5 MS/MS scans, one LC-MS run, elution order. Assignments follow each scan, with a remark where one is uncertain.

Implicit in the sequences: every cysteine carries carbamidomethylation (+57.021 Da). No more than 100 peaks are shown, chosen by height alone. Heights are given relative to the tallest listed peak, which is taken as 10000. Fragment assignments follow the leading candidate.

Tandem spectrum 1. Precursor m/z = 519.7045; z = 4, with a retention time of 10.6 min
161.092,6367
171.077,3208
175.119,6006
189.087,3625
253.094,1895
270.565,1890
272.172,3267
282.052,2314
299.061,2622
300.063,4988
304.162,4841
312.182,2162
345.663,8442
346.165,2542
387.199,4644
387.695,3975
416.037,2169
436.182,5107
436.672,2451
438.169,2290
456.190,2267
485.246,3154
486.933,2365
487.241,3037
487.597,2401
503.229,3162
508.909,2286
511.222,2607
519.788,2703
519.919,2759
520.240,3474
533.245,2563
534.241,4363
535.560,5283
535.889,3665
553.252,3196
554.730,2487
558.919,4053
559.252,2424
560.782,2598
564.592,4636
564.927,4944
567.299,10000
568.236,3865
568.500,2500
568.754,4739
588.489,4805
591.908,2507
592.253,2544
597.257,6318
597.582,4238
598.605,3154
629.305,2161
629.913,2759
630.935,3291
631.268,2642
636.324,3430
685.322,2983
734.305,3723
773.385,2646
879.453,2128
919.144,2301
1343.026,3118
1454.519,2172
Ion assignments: 175.119: y1 +R, 312.182: y2 +H, 567.299: y5 +PSA, 734.305: y6 +S[Phospho], 436.182: y7^2+ +H, 534.241: y9^2+ +PV, 629.913: y16^3+, 189.087: b2 +ST, 511.222: b5 +ANH, 636.324: y6-H3PO4, 773.385: y7-H3PO4, 387.199: y7-H3PO4^2+, 485.246: y9-H3PO4^2+, 568.754: y10-H3PO4^2+, 171.077: b2-H2O, 161.092: a2, 438.169: int ANHD
Rank 1: STANHDSES[Phospho]PVHS[Phospho]PSAHR 0.90
Theoretical neutral mass: 2074.7895 Da
Residues whose order the peaks leave open: S1-T2, A3-H5, D6-S9, P10-V11, P14-A16

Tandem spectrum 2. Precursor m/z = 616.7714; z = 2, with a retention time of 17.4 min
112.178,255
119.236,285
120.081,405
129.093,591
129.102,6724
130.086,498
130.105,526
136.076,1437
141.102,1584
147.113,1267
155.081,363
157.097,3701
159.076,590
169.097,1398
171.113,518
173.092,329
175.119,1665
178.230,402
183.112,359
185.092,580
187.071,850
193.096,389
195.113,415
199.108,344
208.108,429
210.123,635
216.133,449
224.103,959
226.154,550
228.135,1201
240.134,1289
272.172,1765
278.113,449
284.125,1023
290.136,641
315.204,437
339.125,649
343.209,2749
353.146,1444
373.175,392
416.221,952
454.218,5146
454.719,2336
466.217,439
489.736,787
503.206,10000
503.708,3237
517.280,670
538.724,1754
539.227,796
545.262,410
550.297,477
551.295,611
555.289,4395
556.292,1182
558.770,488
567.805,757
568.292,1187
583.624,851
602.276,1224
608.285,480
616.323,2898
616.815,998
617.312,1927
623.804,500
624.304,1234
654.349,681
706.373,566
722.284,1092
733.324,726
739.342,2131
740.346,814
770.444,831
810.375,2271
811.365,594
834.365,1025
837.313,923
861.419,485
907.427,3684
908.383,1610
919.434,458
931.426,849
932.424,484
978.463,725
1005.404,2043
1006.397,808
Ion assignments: 175.119: y1 +R, 272.172: y2 +P, 343.209: y3 +A, 555.289: y5 +PD, 722.284: y6 +S[Phospho], 837.313: y7 +D, 1005.404: y9 +PA, 503.206: y9^2+, 538.724: y10^2+ +A, 157.097: b2 +GV, 228.135: b3 +A, 624.304: y6-H3PO4, 739.342: y7-H3PO4, 810.375: y8-H3PO4, 907.427: y9-H3PO4, 454.218: y9-H3PO4^2+, 978.463: y10-H3PO4, 489.736: y10-H3PO4^2+, 210.123: b3-H2O, 129.102: a2, 141.102: int AP-CO, 159.076: int AD-CO, 169.097: int AP, 171.113: int VA, 187.071: int AD, 240.134: int APA, 284.125: int PAD, 130.105: a2 isotope, 454.719: y9-H3PO4^2+ isotope, 503.708: y9^2+ isotope, 539.227: y10^2+ isotope, 556.292: y5 isotope, 740.346: y7-H3PO4 isotope
Rank 1: GVAPADS[Phospho]PDAPR 0.99
Theoretical neutral mass: 1231.5234 Da
Residues whose order the peaks leave open: G1-V2, P4-A5, P8-D9

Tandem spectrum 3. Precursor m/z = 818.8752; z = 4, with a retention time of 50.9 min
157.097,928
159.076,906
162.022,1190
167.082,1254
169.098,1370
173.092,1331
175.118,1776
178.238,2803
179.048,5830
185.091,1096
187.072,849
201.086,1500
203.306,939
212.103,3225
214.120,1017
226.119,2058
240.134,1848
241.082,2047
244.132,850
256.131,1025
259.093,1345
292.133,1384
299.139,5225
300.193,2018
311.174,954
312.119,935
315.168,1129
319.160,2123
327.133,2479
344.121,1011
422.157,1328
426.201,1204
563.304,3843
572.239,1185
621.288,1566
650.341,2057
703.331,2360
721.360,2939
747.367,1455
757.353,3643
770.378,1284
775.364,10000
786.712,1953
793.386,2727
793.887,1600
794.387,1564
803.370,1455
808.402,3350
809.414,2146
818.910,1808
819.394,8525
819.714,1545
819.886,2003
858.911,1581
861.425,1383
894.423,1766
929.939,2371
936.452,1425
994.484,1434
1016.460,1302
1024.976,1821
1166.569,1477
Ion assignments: 175.118: y1 +R, 563.304: y5, 650.341: y6 +S, 808.402: y8 +SA, 327.133: b2 +YY, 426.201: b3 +V, 994.484: y19-H3PO4^2+, 1166.569: y22-H3PO4^2+, 299.139: a2, 315.168: int VNT
Rank 1: YYVNTTTNETTWERPSSS[Phospho]PGISASPGPHR 0.50; else YYVNTTTNETTWERPSS[Phospho]SPGISASPGPHR 0.20; else YYVNTTTNETTWERPS[Phospho]SSPGISASPGPHR 0.10; else YYVNTTTNETT[Phospho]WERPSSSPGISASPGPHR 0.05
The fragments leave the site open.

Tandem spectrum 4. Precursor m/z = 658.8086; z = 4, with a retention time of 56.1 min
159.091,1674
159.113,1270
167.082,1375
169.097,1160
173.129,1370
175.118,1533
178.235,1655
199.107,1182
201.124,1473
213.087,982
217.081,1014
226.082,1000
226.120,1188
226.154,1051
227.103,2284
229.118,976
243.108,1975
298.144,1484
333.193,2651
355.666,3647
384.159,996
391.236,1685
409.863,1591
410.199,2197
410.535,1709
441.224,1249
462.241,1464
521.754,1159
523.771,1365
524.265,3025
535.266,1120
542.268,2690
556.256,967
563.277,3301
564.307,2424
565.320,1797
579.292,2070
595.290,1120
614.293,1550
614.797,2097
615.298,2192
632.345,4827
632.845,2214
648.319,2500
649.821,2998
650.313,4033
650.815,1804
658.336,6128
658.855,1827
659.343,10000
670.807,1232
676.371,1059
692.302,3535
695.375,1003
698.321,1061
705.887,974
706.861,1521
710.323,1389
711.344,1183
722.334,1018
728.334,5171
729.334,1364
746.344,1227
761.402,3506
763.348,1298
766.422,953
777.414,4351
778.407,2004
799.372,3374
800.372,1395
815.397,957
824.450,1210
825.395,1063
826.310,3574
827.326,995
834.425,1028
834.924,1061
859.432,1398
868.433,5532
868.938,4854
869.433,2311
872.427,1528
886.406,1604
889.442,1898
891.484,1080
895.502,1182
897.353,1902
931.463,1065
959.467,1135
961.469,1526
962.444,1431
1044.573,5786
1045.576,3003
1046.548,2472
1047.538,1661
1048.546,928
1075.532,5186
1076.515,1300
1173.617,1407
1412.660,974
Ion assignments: 333.193: y2 +WK, 462.241: y3 +E, 563.277: y4 +T, 676.371: y5 +I, 777.414: y6 +T, 1044.573: y9 +PGI, 1173.617: y10 +E, 868.433: y15^2+, 579.292: y15^3+, 961.469: y17^2+ +DA, 826.310: b7, 897.353: b8 +A, 711.344: y12-NH3^2+, 859.432: y15-H2O^2+, 441.224: b4-H3PO4, 542.268: b5-H3PO4, 728.334: b7-H3PO4, 799.372: b8-H3PO4, 692.302: int PEAQHE, 159.091: Imm-W, 729.334: b7-H3PO4 isotope, 800.372: b8-H3PO4 isotope, 868.938: y15^2+ isotope, 869.433: y15^2+ 2nd isotope, 1045.576: y9 isotope
Rank 1: RQS[Phospho]STADAPEAQHEPGITITEWK 0.50; else RQSS[Phospho]TADAPEAQHEPGITITEWK 0.35; else RQSST[Phospho]ADAPEAQHEPGITITEWK 0.15
The fragments leave the site open.

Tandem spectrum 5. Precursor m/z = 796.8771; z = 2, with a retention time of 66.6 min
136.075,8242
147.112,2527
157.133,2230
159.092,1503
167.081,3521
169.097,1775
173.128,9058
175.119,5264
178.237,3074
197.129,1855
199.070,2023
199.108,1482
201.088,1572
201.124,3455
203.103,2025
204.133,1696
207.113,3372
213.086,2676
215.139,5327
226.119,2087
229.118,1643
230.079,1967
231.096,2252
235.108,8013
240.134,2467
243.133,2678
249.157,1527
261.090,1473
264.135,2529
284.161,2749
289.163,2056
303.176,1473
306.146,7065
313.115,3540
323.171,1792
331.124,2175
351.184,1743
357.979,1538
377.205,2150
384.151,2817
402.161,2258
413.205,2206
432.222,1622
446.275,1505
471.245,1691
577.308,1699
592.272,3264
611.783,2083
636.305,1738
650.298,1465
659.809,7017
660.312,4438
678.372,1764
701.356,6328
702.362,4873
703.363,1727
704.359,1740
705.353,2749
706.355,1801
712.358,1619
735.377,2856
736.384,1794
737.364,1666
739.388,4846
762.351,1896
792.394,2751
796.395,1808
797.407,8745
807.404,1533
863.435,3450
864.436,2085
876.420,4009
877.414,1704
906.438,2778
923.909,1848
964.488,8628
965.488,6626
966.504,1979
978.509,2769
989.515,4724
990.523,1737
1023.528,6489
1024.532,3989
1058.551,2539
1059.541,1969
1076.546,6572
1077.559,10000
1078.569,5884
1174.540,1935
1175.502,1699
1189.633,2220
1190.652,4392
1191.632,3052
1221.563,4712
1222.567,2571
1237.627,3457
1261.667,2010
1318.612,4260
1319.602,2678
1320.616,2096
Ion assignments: 147.112: y1 +K, 377.205: y3 +TE, 577.308: y5 +SL, 678.372: y6 +T, 807.404: y7 +E, 1174.540: y10 +SLS[Phospho], 235.108: b2 +YA, 306.146: b3 +A, 876.420: y8-H3PO4, 989.515: y9-H3PO4, 1076.546: y10-H3PO4, 1189.633: y11-H3PO4, 207.113: a2, 136.075: Imm-Y, 990.523: y9-H3PO4 isotope
Rank 1: YAALSLS[Phospho]ETSLTEK 0.95
Theoretical neutral mass: 1591.7382 Da
Residues whose order the peaks leave open: Y1-A2, S5-S7, S10-L11, T12-E13

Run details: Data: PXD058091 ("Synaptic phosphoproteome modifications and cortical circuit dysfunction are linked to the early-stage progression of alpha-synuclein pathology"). The sample derives from Mus musculus. Recorded for this sample: strain: C57; material: sensorimotor cortex homogenate; treatment: monomeric alpha-synuclein (control); time: 3 months post-injection; extract: phosphopeptide enrichment (PolyMAC). Proteins were subjected to digestion with trypsin. Note that the data were acquired on Orbitrap Fusion Lumos with HCD fragmentation.